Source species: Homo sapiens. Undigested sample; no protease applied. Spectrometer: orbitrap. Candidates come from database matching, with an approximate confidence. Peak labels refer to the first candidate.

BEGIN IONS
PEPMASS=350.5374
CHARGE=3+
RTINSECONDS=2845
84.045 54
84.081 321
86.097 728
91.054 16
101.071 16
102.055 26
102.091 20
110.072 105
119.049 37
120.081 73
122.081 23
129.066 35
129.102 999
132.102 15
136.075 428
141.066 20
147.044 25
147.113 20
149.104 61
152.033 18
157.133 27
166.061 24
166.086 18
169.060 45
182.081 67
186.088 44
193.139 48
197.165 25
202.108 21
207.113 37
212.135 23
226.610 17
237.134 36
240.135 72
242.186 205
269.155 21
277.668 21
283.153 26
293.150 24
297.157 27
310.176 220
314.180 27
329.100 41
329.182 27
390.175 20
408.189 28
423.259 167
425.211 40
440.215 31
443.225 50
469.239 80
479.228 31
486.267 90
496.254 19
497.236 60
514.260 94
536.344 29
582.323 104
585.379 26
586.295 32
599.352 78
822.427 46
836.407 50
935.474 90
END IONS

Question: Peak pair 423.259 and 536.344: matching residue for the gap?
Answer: A difference of 113.085 is observed; it matches leucine or isoleucine (L/I), residue mass 113.084.

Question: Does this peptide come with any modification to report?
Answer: Negative.

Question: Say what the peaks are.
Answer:
  182.081 y(1)
  310.176 y(2)
  423.259 y(3)
  212.135 y(3)^2+
  536.344 y(4)
  186.088 b(2)
  314.180 b(3)
  443.225 b(4)
  514.260 b(5)
  293.150 y(2)-NH3
  169.060 b(2)-NH3
  297.157 b(3)-NH3
  425.211 b(4)-H2O
  496.254 b(5)-H2O
  497.236 b(5)-NH3
  486.267 a(5)
  329.182 internal KEA
  84.045 immonium E-H2O
  84.081 immonium K-NH3
  86.097 immonium L/I
  101.071 immonium Q
  102.055 immonium E
  136.075 immonium Y

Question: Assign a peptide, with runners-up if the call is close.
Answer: {"GQKEALLKY": "99%"}

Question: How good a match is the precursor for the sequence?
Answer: With a calculated m/z of 350.5378, the error comes to -1.3 ppm.

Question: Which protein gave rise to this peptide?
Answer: AT-rich interactive domain-containing protein 5B (ARID5B, Q14865), residues 138 to 146.